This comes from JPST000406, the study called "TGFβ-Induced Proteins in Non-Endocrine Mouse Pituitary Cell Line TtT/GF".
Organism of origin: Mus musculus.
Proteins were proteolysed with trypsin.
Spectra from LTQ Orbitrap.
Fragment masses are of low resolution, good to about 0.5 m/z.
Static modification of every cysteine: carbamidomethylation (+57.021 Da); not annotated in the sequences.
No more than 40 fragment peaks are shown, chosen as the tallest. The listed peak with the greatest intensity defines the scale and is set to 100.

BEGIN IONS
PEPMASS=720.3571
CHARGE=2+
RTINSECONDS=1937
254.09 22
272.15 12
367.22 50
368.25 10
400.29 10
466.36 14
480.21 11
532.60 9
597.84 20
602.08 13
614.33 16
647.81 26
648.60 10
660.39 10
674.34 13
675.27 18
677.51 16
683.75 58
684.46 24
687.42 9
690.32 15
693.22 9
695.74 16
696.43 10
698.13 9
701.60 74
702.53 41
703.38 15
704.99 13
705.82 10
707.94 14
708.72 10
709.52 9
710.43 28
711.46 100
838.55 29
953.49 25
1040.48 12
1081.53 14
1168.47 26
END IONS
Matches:
- MNLQDHSTLQPR 99%
Theoretical neutral mass: 1438.6987 Da; Mass error: +0.7 ppm; Explained intensity: 52%; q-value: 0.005; Species: Mus musculus; Neutral mass: 1438.700 Da; Stretches of unproven order: M1-N2, T8-L9, P11-R12
Labelled peaks:
| m/z | ion |
|---|---|
| 254.09 | y2-H2O |
| 272.15 | y2 |
| 400.29 | y3 |
| 597.84 | y10++ |
| 602.08 | b5 |
| 614.33 | y5 |
| 684.46 | y6-NH3 |
| 701.60 | y6 |
| 702.53 | y6 isotope |
| 711.46 | parent-H2O++ |
| 838.55 | y7 |
| 953.49 | y8 |
| 1040.48 | b9 |
| 1081.53 | y9 |
| 1168.47 | b10 |